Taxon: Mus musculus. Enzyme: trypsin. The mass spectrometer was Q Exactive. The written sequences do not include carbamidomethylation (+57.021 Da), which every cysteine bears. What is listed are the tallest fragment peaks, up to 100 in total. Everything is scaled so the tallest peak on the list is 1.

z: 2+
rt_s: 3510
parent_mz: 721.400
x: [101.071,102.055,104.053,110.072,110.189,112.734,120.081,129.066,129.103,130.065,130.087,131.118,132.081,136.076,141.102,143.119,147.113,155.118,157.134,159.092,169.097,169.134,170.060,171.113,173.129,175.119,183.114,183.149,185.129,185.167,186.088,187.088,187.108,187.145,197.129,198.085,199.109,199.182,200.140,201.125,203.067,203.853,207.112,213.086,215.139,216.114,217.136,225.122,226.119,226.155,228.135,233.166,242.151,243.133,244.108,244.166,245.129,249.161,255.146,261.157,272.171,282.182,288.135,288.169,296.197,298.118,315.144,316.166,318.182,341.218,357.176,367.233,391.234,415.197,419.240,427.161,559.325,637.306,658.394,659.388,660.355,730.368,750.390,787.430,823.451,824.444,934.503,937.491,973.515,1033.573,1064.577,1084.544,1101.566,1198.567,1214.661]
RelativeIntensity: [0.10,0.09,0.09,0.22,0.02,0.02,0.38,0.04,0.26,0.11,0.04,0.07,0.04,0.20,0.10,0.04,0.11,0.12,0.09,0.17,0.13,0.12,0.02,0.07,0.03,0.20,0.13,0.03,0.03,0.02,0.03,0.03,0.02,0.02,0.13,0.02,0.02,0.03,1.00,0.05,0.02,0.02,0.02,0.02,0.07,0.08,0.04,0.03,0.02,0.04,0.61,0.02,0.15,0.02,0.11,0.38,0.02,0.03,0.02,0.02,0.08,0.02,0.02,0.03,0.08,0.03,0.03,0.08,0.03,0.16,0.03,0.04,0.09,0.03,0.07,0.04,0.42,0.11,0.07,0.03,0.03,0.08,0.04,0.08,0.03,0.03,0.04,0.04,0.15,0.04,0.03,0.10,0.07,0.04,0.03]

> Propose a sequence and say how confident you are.
NILQWEVPAFPK
Certainty: confident, 99%

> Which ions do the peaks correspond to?
imm(Q) 101.071; imm(E) 102.055; imm(F) 120.081; y(1)-H2O 129.103; y(1)-NH3 130.087; int PA-CO 141.102; y(1) 147.113; imm(W) 159.092; int PA 169.097; int VP-CO 169.134; int VP 197.129; a(2) 200.140; int FP-CO 217.136; y(2)-H2O 226.155; b(2) 228.135; int LQ 242.151; y(2) 244.166; int FP 245.129; int QW 315.144; int PAF 316.166; b(3) 341.218; y(3) 391.234; int WEV 415.197; y(5) 559.325; y(6) 658.394; y(7) 787.430; y(8) 973.515; y(9)-NH3 1084.544; y(9) 1101.566; y(10) 1214.661

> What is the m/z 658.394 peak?
m/z 658.394 is labelled y(6), which refers to the last 6 residues (VPAFPK), charge 1+.

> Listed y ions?
y1, y2, y3, y5, y6, y7, y8, y9 and y10.

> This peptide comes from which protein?
Interleukin-10 receptor subunit beta (Il10rb, Q61190), residues 36 to 47; the same sequence is also encoded elsewhere (other genes: 1).

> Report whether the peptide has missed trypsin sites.
Count: 0.